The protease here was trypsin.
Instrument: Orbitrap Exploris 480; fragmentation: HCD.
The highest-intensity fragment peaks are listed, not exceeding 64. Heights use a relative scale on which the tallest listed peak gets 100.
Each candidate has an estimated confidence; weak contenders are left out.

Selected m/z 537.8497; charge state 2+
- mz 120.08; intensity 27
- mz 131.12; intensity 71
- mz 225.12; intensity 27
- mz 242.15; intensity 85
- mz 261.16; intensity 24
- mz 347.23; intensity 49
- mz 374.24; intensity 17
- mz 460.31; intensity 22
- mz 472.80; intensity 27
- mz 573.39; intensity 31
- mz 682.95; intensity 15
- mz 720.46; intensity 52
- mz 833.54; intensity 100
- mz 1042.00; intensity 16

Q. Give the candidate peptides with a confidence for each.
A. LQIFLISLK
How sure: near certain

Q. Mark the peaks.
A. imm. F (120.08), b2-NH3 (225.12), b2 (242.15), internal IF (261.16), y3 (347.23), internal IFL (374.24), y4 (460.31), y5 (573.39), y6 (720.46), y7 (833.54)

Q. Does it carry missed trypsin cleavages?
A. No missed sites.

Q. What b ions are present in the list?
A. b2.